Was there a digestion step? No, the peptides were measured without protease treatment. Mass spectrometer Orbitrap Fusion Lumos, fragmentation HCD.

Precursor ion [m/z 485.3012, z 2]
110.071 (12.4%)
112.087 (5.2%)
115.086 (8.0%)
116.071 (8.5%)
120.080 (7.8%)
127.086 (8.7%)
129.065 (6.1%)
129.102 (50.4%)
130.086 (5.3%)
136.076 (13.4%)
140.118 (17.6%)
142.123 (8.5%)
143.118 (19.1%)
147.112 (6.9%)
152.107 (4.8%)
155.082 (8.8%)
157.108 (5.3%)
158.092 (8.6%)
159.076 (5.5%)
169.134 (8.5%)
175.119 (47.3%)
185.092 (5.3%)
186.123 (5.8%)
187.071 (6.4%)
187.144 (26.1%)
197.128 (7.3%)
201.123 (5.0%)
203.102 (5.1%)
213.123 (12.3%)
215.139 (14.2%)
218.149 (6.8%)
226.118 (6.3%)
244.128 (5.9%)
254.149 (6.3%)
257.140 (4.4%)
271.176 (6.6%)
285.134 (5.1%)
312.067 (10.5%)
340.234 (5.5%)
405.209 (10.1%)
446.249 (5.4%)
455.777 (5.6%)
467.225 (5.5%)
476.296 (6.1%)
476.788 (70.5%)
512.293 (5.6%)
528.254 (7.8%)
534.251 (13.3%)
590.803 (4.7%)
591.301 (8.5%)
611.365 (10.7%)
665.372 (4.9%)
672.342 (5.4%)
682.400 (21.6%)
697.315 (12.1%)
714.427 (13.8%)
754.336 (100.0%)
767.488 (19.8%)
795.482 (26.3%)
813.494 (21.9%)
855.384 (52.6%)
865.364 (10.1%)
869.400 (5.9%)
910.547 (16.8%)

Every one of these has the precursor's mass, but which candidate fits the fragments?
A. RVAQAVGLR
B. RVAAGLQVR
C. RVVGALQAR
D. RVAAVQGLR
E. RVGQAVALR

Final answer: E, RVGQAVALR.

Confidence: almost certain, 99%
Labelled peaks:
  112.087 R-NH3 immonium
  157.108 y1-H2O+
  158.092 y1-NH3+
  175.119 y1+
  271.176 y2-NH3+
  476.296 p-H2O++
  476.788 p-NH3++
  512.293 b5+
  611.365 b6+
  665.372 b7-NH3+
  682.400 b7+
  714.427 y7+
  767.488 a8+
  795.482 b8+
  813.494 y8+